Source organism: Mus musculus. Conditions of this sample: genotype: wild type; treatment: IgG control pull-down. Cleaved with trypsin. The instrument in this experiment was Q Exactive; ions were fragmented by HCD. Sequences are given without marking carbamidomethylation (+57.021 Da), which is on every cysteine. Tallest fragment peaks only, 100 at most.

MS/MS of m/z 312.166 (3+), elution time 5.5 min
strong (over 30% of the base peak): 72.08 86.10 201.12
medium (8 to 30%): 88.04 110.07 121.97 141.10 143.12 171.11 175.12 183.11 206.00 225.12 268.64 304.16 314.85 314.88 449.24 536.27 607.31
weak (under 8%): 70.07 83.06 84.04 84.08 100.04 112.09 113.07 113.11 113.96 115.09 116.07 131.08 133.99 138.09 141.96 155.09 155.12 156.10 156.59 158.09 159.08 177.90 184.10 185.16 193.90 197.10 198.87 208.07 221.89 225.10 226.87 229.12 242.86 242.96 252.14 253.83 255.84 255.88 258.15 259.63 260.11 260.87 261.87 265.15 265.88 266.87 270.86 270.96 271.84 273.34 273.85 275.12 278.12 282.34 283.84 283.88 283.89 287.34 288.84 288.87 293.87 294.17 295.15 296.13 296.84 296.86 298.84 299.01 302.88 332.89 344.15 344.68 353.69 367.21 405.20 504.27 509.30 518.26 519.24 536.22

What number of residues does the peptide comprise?
It contains 8 residues.

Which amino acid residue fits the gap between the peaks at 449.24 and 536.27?
Between the peaks lies a gap of 87.03, matching serine (S), for which the residue mass is 87.03.

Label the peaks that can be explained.
- 175.12: y1 +R
- 156.59: y2^2 +H
- 449.24: y3 +H
- 225.12: y3^2
- 536.27: y4 +S
- 268.64: y4^2
- 607.31: y5 +A
- 304.16: y5^2
- 353.69: y6^2 +V
- 229.12: b2 +DL
- 158.09: y1-NH3
- 294.17: y2-H2O
- 295.15: y2-NH3
- 518.26: y4-H2O
- 519.24: y4-NH3
- 259.63: y4-H2O^2
- 344.68: y6-H2O^2
- 88.04: a1
- 201.12: a2
- 131.08: int AS-CO
- 143.12: int VA-CO
- 159.08: int AS
- 171.11: int VA
- 197.10: int SH-CO
- 225.10: int SH
- 258.15: int VAS
- 275.12: int HH
- 278.12: int ASH-H2O
- 296.13: int ASH
- 72.08: imm. V
- 86.10: imm. L/I
- 110.07: imm. H
- 112.09: imm. R-NH3

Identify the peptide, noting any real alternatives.
DLVASHHR (prob. 99%)

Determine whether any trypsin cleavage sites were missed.
Zero missed sites.

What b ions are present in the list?
b2.

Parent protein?
Nicotinamide/nicotinic acid mononucleotide adenylyltransferase 3 (Nmnat3, Q99JR6), residues 57 to 64.